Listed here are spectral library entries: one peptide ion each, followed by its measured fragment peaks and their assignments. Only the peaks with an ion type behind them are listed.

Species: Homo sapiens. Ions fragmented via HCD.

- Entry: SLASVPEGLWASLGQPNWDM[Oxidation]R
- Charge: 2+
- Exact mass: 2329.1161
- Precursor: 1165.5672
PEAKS
'173.129': 39 a2
'175.119': 9 y1
'201.124': 57 b2
'227.103': 13 internal PE
'254.150': 10 b3-H2O
'258.156': 18 y2-CH4SO
'272.160': 30 b3
'284.124': 29 internal PEG
'322.155': 31 y2
'341.182': 89 b4-H2O
'359.192': 34 b4
'397.209': 26 internal PEGL
'430.268': 10 a5
'437.182': 10 y3
'440.252': 42 b5-H2O
'458.260': 10 b5
'583.287': 17 internal PEGLW
'654.325': 25 internal PEGLWA
'770.358': 55 y6-CH4SO
'834.356': 100 y6
'854.456': 13 b9
'936.938': 28 y16(2+)
'937.443': 38 y16(2+) iso1
'955.440': 30 y8-CH4SO
'962.414': 10 y7
'1019.434': 54 y8
'1068.524': 9 y9-CH4SO
'1132.520': 17 y9
'1155.556': 22 y10-CH4SO
'1219.555': 34 y10
'1226.587': 20 y11-CH4SO
'1290.598': 34 y11
'1412.676': 22 y12-CH4SO
'1476.675': 29 y12
'1646.768': 8 y14
'1808.877': 39 y16-CH4SO
'1872.868': 45 y16
Confidence: high

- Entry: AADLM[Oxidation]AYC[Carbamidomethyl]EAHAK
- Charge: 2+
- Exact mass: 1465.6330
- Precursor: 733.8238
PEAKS
'110.071': 14 imm H
'115.086': 14 a2
'129.102': 12 y1-H2O
'130.086': 8 y1-NH3
'136.075': 8 imm Y
'143.081': 18 b2
'147.113': 10 y1
'201.123': 17 y2-NH3
'218.150': 18 y2
'258.108': 100 b3
'300.157': 9 internal ADL
'343.200': 13 a4
'355.208': 27 y3
'361.118': 7 internal C[Carbamidomethyl]EA
'371.195': 10 b4
'376.156': 14 internal DLM[Oxidation]
'426.250': 14 y4
'500.220': 5 b5-H2O
'518.233': 8 b5
'555.296': 8 y5
Confidence: high

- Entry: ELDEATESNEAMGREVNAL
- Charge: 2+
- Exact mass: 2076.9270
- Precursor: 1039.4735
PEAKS
'102.055': 20 a1
'186.087': 48 internal NA
'215.139': 49 a2
'225.123': 21 b2-H2O
'243.134': 25 b2
'245.077': 56 internal DE
'316.113': 48 internal DEA
'317.183': 27 y3
'340.151': 47 b3-H2O
'358.163': 24 b3
'469.192': 32 b4-H2O
'487.203': 24 b4
'540.229': 22 b5-H2O
'558.236': 25 b5
'641.278': 30 b6-H2O
'659.284': 22 b6
'758.420': 96 y7
'770.324': 25 b7-H2O
'788.332': 22 b7
'889.459': 67 y8
'960.492': 74 y9
'1089.525': 34 y10
'1203.578': 52 y11
'1273.563': 18 y12-NH3
'1290.612': 100 y12
'1419.658': 50 y13
'1520.701': 85 y14
'1591.726': 28 y15
Confidence: high

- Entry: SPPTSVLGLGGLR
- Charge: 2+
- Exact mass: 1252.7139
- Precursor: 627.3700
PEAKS
'157.098': 51 a2
'171.113': 4 internal LG
'175.119': 5 y1
'185.093': 19 b2
'199.108': 2 internal PT
'264.136': 4 b3-H2O
'282.146': 2 b3
'296.162': 3 internal PPT
'402.247': 10 y4
'515.330': 3 y5
'535.325': 4 y11(2+)
'551.283': 3 b6-H2O
'555.333': 5 y6-NH3
'572.354': 33 y6
'583.847': 29 y12(2+)
'685.438': 39 y7
'784.512': 11 y8
'871.533': 26 y9
'972.584': 18 y10
'1069.639': 100 y11
Confidence: fairly high